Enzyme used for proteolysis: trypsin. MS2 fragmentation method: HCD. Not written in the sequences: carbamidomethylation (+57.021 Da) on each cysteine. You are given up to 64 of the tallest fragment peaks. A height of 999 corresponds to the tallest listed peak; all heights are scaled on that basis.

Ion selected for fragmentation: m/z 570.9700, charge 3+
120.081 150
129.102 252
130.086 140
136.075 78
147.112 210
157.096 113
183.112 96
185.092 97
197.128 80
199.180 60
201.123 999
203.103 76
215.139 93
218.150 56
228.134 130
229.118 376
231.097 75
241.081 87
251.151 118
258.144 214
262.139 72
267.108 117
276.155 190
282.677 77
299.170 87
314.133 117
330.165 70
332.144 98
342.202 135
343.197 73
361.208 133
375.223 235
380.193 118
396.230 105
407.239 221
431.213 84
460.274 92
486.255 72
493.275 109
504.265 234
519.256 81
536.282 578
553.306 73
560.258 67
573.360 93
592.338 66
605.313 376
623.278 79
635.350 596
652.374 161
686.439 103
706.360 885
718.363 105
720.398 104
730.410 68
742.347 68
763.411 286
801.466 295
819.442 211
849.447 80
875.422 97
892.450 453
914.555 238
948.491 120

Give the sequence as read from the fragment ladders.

Converting the precursor at m/z 570.9700 (3+) to neutral mass gives 1709.888 Da.

The y-ion series, read from the C-terminus, with a start of 19.018 (water plus a proton):
y1 147.112: +128.094 = K
y2 276.155: +129.043 = E
y3 375.223: +99.068 = V
y4 504.265: +129.042 = E
y5 605.313: +101.048 = T
y6 706.360: +101.047 = T
y7 819.442: +113.082 = L/I
y8 948.491: +129.049 = E
Whole peptide (MH+) minus the last y ion: 762.40 = a gap of unknown composition

From a start of one proton (1.007), the b ions read from the N-terminal end:
b ion 157.096: +156.089 = possibly R, or G + V
b ion 407.239: +250.143 = possibly H + L/I
b ion 536.282: +129.043 = E
b ion 635.350: +99.068 = V
b ion 763.411: +128.061 = Q
b ion 892.450: +129.039 = E

Putting the steps together: {156.089}{250.143}EVQELTTEVEK. This is not a full sequence. Mass does not tell L from I, so L stands for either.

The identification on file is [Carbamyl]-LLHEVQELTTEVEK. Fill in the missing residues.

Gap 156.089 -> [Carbamyl]-L (156.090)
Gap 250.143 -> LH (250.143)
Its calculated mass is 1709.884 Da, and the precursor gives 1709.888.

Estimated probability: 90%
Fragment ions:
129.102 → a1
130.086 → y1-NH3
147.112 → y1
157.096 → b1
185.092 → internal TT-H2O
197.128 → internal LT-H2O
201.123 → internal EV-CO
203.103 → internal TT
215.139 → internal LT
228.134 → internal VQ
229.118 → internal EV
231.097 → internal TE
251.151 → internal LH
258.144 → y2-H2O
267.108 → internal HE
276.155 → y2
314.133 → internal TTE-H2O
330.165 → internal TEV
332.144 → internal TTE
375.223 → y3
380.193 → internal LHE
407.239 → b3
431.213 → internal TTEV
486.255 → y4-H2O
504.265 → y4
536.282 → b4
605.313 → y5
635.350 → b5
706.360 → y6
763.411 → b6
819.442 → y7
875.422 → b7-NH3
892.450 → b7
948.491 → y8